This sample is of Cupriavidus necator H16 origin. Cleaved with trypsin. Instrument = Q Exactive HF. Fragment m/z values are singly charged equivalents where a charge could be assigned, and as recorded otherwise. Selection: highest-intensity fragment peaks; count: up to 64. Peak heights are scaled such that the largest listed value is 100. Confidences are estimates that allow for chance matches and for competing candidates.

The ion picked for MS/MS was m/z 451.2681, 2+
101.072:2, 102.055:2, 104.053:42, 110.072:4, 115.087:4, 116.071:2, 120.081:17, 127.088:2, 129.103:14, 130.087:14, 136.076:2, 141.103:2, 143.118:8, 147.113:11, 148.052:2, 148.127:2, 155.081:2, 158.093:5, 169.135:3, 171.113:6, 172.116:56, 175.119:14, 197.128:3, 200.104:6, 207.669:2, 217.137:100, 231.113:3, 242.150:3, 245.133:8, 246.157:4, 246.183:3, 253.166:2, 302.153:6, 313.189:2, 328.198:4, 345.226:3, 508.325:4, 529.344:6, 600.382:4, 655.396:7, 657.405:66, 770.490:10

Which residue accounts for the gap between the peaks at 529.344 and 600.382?
Observed 71.038, residue mass 71.037, matched to alanine (A).

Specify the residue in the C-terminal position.
Arginine (R).

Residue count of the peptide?
Length: 9 residues.

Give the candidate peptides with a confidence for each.
MIGAAIGIR
Match probability: 99%

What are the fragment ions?
104.053 = imm(M), 143.118 = int IG-CO, 158.093 = y1-NH3, 171.113 = int IG, 175.119 = y1, 200.104 = int GAA, 217.137 = a2, 242.150 = int IGA, 245.133 = b2, 302.153 = b3, 313.189 = int IGAA, 328.198 = y3-NH3, 345.226 = y3, 529.344 = y5, 600.382 = y6, 657.405 = y7, 770.490 = y8

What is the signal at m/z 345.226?
m/z 345.226 is due to y3, that is, the last 3 residues (GIR), charge 1+.

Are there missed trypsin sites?
Zero missed sites.

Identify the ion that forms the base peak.
The m/z 217.137 peak is a2, meaning the first 2 residues (MI), charge 1+, minus CO.

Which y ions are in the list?
y1, y3, y5, y6, y7 and y8.